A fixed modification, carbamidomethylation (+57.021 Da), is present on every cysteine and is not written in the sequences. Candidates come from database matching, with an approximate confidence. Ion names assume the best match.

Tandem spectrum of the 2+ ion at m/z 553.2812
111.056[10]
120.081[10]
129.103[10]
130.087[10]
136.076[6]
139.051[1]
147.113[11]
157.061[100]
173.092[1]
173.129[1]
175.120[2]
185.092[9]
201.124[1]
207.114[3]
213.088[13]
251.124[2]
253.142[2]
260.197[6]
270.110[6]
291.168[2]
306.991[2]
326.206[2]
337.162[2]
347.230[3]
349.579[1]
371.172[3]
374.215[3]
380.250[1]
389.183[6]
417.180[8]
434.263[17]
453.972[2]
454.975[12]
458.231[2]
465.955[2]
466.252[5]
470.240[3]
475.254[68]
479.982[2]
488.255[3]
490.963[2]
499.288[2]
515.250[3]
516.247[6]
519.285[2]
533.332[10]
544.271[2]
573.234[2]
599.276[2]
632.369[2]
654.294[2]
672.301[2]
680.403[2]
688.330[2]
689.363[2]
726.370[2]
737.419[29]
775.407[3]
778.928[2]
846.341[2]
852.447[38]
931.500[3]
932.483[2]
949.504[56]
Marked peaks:
- y1, 147.113
- y2, 260.197
- y3, 347.230
- y4, 434.263
- y5, 533.332
- y6, 680.403
- y7, 737.419
- y8, 852.447
- y9, 949.504
- y9++, 475.254
- b1, 157.061
- b5, 573.234
- b6, 672.301
- y1-H2O, 129.103
- y1-NH3, 130.087
- y9-H2O, 931.500
- y9-NH3, 932.483
- y9-H2O++, 466.252
- b6-H2O, 654.294
- precursor-H2O++, 544.271
- internal SL-CO, 173.129
- internal PD-CO, 185.092
- internal SL, 201.124
- internal PD, 213.088
- internal PDG, 270.110
- internal PDGF, 417.180
- internal PDGFV, 516.247
- immonium F, 120.081
Best candidate: (ac)-NPDGFVSSLK [almost certain]
Molecular formula: C49H76N12O17
Theoretical neutral mass: 1104.5451 Da
Precursor mass error: +2.4 ppm
Protein: Decapping and exoribonuclease protein (DXO, O77932)
Position in protein: 295-304
Neutral mass: 1104.548 Da

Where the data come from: Sample origin: Homo sapiens. Cleavage enzyme: trypsin. Peptides were fragmented with HCD.